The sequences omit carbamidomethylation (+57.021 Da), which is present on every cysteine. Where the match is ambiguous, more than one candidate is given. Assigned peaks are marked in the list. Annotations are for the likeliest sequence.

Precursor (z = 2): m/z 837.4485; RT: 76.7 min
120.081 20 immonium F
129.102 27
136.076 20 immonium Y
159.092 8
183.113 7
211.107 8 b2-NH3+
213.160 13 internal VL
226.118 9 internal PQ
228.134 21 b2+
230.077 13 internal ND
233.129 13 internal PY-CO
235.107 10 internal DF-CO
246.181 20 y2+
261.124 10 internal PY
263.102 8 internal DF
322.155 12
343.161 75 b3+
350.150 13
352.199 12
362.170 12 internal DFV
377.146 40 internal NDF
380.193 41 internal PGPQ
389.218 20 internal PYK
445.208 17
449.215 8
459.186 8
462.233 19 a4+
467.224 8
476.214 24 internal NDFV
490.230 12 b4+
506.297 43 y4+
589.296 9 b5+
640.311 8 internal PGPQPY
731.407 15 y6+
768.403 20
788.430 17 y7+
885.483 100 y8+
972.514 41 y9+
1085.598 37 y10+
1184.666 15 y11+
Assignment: INDFVLSPGPQPYKV (prob. 0.99)
Mods: none
Monoisotopic mass: 1672.8825 Da
Precursor error: -0.0 ppm
Bonds covered: 10 of 14
Observed mass: 1672.882 Da

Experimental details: The sample analysed here came from Homo sapiens. Fragmentation technique: HCD.